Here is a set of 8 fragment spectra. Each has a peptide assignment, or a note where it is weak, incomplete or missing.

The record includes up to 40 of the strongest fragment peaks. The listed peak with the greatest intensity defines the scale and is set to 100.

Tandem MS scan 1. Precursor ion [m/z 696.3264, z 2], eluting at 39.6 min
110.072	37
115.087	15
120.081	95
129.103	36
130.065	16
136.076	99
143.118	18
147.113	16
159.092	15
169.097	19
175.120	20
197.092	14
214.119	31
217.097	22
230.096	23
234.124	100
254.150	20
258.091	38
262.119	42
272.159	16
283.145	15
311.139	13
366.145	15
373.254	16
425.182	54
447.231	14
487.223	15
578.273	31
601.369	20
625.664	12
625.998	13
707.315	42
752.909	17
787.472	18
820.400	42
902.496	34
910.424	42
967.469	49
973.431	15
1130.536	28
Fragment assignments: {"120.081": "imm. F", "136.076": "imm. Y", "175.120": "y1+", "234.124": "a2+", "262.119": "b2+", "283.145": "int FY-CO", "311.139": "int FY", "425.182": "b3+", "578.273": "y4+", "707.315": "y5+", "820.400": "y6+", "967.469": "y7+", "1130.536": "y8+"}
Assignment: NFYFLEM(+57.02)NTR
Confidence: 0.50
Lower-ranked matches: none

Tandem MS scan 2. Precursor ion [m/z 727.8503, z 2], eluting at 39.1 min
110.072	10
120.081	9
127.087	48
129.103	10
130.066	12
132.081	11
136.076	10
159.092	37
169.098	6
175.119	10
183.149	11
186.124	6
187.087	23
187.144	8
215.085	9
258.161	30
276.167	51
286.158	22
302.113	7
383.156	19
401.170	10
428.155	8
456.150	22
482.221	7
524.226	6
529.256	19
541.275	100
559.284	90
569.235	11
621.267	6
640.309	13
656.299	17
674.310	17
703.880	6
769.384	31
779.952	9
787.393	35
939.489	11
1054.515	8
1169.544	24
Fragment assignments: nothing assigned
Assignment: none found

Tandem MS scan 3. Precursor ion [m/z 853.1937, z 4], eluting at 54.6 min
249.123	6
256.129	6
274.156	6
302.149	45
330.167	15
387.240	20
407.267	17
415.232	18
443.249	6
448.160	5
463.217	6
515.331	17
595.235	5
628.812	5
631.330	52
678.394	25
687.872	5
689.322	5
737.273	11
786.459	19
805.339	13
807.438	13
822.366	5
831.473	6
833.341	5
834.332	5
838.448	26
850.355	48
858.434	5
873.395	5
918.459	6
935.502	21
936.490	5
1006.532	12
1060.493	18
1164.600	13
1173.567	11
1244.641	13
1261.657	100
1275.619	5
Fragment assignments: {"249.123": "int TF", "256.129": "int PGT", "302.149": "int PGF", "415.232": "int PGFL", "463.217": "int TFVD", "515.331": "y5+", "631.330": "y12++", "678.394": "y6+", "687.872": "y13++", "737.273": "b6+", "807.438": "y7+", "822.366": "a7+", "838.448": "y16++", "850.355": "b7+", "935.502": "y8+", "936.490": "y18-H2O++", "1006.532": "y9+", "1060.493": "b9+", "1164.600": "y11+", "1173.567": "b10+", "1244.641": "y12-NH3+", "1261.657": "y12+"}
Assignment: FC(+57.02)D(-18.01)AFNIPLITFVDVPGFLPGTAQEYGGIIR
Confidence: 0.35
Lower-ranked matches: none

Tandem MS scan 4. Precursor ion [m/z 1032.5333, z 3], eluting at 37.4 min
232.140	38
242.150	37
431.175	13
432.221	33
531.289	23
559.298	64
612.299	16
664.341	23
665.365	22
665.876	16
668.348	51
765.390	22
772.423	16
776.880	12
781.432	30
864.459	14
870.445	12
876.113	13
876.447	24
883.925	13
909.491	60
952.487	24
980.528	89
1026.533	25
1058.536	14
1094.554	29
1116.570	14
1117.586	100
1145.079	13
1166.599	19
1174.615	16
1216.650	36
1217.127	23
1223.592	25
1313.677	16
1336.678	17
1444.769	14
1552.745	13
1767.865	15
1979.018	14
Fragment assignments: nothing assigned
Assignment: unidentified

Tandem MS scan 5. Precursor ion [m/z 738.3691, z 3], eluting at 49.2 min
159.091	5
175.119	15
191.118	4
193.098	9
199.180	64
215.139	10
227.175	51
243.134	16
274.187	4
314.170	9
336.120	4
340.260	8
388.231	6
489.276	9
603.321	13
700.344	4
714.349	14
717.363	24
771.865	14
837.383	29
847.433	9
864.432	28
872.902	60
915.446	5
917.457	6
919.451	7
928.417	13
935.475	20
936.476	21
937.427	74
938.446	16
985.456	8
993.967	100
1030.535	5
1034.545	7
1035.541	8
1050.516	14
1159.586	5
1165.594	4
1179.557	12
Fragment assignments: nothing assigned
Assignment: unassigned

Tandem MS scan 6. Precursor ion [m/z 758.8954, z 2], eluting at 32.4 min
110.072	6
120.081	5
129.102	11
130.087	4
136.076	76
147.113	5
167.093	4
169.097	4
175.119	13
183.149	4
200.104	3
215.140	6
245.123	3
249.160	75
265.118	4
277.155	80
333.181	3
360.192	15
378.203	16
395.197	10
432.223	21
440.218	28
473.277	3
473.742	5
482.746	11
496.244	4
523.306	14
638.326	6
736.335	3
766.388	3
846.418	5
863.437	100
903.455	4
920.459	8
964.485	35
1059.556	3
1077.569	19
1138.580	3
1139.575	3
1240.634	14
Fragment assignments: {"136.076": "imm. Y", "175.119": "y1+", "215.140": "int LT", "249.160": "a2+", "277.155": "b2+", "360.192": "int YLT-H2O", "378.203": "int YLT", "432.223": "y6++", "440.218": "b3+", "473.742": "y7-H2O++", "482.746": "y7++", "638.326": "y4+", "766.388": "y5+", "846.418": "y6-NH3+", "863.437": "y6+", "964.485": "y7+", "1059.556": "y8-H2O+", "1077.569": "y8+", "1240.634": "y9+"}
Assignment: YLYLTPQDYK(+57.02)R
Confidence: 0.70
Lower-ranked matches: none

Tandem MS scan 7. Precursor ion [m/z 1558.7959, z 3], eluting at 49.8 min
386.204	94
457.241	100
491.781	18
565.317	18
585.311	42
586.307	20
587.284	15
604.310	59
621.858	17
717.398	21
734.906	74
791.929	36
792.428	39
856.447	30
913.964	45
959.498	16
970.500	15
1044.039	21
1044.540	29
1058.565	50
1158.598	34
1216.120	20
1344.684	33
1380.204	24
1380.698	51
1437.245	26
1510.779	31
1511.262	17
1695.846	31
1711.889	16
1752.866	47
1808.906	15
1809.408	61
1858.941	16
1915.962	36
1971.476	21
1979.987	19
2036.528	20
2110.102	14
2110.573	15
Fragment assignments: {"386.204": "b3+", "457.241": "b4+", "491.781": "y8++", "565.317": "y9++", "585.311": "y5+", "586.307": "b5-H2O+", "587.284": "b5-NH3+", "604.310": "b5+", "621.858": "y10++", "717.398": "b6+", "734.906": "y12++", "791.929": "y13++", "792.428": "y13++ M+1", "856.447": "y14++", "913.964": "y15++", "959.498": "b8+", "970.500": "y16++", "1044.039": "y17++", "1044.540": "y17++ M+1", "1058.565": "b9+", "1158.598": "y19++", "1344.684": "y23++", "1380.204": "y24++", "1380.698": "y24++ M+1", "1510.779": "b13-NH3+", "1711.889": "y14+", "1808.906": "y31++", "1809.408": "y31++ M+1", "2036.528": "b35-H2O++"}
Assignment: (+57.02)-TNIAFLQNVLNNQQFLAGTVDTQFIDENPELFQLRPAQNR
Confidence: 0.75
Lower-ranked matches: none

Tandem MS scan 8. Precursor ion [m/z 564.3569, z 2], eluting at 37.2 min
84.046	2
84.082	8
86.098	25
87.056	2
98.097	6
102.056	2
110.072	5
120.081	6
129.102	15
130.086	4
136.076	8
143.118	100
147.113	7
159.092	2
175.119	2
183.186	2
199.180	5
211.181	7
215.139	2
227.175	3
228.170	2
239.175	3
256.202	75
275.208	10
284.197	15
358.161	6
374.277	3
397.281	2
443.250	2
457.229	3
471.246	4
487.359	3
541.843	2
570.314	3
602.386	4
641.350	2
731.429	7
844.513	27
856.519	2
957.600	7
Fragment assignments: {"84.046": "imm. E-H2O", "84.082": "imm. K-NH3", "86.098": "imm. L/I", "102.056": "imm. E", "129.102": "y1-H2O+", "130.086": "y1-NH3+", "143.118": "a1+", "147.113": "y1+", "199.180": "int LL-CO", "227.175": "int LL", "228.170": "int VK", "256.202": "a2+", "275.208": "y2+", "284.197": "b2+", "358.161": "int LED", "374.277": "y3+", "397.281": "b3+", "457.229": "int EDLV", "471.246": "int LLED", "487.359": "y4+", "602.386": "y5+", "641.350": "b5+", "731.429": "y6+", "844.513": "y7+", "957.600": "y8+"}
Assignment: (+57.02)-LLLEDLVKK
Confidence: 0.85
Lower-ranked matches: none
Intensity explained: 87%

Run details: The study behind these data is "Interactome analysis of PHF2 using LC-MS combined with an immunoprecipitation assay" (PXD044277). Sample from Homo sapiens. The study seeks proteins that interact with the histone demethylase PHF2 in liver cancer cells. HepG2 cells expressing Flag/SBP-tagged PHF2 were lysed, and PHF2 complexes were pulled down with either anti-Flag or streptavidin affinity beads, then identified by LC-MS/MS. HepG2 cells transfected with Flag/SBP-PHF2; anti-Flag or streptavidin affinity pull-down; SDS-PAGE, in-gel reduction, alkylation and trypsin digestion; nanoLC (Easy nLC-1000) Q Exactive, data-dependent top-20 MS/MS, 70 min gradient. Sample details: strain: HepG2; material: cells; genotype: overexpression of Flag/SBP-tagged PHF2; extract: streptavidin affinity pull-down; treatment: bait: Flag/SBP-PHF2. Protein digestion was performed with trypsin. Precursors were fragmented using HCD; instrument: Q Exactive.